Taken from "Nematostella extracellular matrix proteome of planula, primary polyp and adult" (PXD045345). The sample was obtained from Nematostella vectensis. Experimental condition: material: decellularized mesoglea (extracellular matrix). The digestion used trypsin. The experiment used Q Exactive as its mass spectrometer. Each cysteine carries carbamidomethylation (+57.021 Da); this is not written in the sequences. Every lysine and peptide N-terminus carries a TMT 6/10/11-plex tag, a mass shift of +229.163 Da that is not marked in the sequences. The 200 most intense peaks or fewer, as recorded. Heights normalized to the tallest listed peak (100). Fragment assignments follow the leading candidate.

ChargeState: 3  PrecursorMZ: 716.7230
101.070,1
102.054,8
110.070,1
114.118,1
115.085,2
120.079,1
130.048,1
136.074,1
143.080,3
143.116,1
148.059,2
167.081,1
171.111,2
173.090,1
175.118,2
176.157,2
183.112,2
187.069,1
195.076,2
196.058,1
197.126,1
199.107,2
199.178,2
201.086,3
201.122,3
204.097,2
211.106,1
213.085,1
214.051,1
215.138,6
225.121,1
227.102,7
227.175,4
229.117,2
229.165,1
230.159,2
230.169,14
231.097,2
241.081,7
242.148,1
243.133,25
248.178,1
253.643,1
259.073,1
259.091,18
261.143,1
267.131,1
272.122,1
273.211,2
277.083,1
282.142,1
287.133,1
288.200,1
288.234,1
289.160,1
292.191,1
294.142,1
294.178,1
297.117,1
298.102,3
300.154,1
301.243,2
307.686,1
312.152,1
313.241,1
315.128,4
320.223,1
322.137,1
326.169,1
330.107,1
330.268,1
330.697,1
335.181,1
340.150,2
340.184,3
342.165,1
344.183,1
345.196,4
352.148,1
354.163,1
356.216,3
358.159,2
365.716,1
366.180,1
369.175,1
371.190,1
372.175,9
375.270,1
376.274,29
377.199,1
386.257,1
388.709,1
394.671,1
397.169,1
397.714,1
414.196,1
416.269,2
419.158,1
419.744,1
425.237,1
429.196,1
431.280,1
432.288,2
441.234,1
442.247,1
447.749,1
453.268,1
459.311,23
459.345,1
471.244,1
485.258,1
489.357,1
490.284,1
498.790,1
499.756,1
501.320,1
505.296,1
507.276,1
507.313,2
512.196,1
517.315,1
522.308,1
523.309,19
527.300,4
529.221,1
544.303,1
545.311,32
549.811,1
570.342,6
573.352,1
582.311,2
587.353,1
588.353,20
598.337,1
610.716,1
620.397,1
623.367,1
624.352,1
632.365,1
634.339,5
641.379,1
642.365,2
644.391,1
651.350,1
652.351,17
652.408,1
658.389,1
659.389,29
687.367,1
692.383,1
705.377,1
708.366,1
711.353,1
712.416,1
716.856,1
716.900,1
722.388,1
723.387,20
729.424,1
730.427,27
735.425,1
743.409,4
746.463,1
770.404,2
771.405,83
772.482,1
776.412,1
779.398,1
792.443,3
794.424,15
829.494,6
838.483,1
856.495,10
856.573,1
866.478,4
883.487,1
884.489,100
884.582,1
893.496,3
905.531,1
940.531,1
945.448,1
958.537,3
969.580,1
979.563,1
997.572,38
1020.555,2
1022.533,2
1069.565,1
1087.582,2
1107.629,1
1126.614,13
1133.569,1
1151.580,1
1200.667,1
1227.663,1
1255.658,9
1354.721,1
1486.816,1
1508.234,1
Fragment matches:
E immonium: 102.054
int AA-28: 115.085
int AA: 143.080
int VA-28: 143.116
int VA: 171.111
int AE-28: 173.090
int VT-18: 183.112
int TP: 199.107
int IL-28: 199.178
int AE: 201.086
int VT: 201.122
int EV-18: 211.106
int EI-28: 215.138
int EI-18: 225.121
int PE: 227.102
int IL: 227.175
int EV: 229.117
cleaved tag: 230.169
int EE-28: 231.097
int EE-18: 241.081
int VAA: 242.148
int EI: 243.133
y2-17^2: 253.643
int EM(ox)-18: 259.073
int EE: 259.091
int AAE: 272.122
int EM(ox): 277.083
int EVA-18: 282.142
int EVA: 300.154
int EEV-18: 340.150
int PEI: 340.184
b1: 345.196
int LEE-18: 354.163
int EIL: 356.216
int EEV: 358.159
y5-64^2: 365.716
int EVAA: 371.190
int LEE: 372.175
y1: 376.274
y5-18^2: 388.709
y5^2: 397.714
a2: 416.269
int AAEM(ox): 419.158
int EEVA: 429.196
int TPEI: 441.234
int PEIL: 453.268
y2-64: 459.311
int LEEV: 471.244
int EILE: 485.258
y2-18: 505.296
a3: 517.315
y2: 523.309
b3-18: 527.300
b3: 545.311
int PEILE: 582.311
y3-64: 588.353
b4-18: 624.352
y3-18: 634.339
b4: 642.365
y3: 652.351
y4-64: 659.389
y4-18: 705.377
int PEILEE: 711.353
y4: 723.387
y5-64: 730.427
a5: 743.409
b5: 771.405
y5-18: 776.412
y5: 794.424
y6-64: 829.494
a6: 856.495
b6-18: 866.478
b6: 884.489
y6: 893.496
y7-64: 958.537
a7: 969.580
b7-18: 979.563
b7: 997.572
y7: 1022.533
y8-64: 1087.582
b8: 1126.614
y8-18: 1133.569
y8: 1151.580
y9-64: 1200.667
a9: 1227.663
b9: 1255.658
b10: 1354.721
Interpretation: DVTPEILEEVAAEM(ox)K 99%
Mods: oxidation on M14; Calculated monoisotopic mass: 2147.1437 Da; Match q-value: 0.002; Source protein: Tropomodulin (NEMVEDRAFT_v1g102755, A7S397); Location: 203-217; Precursor neutral mass: 2147.147 Da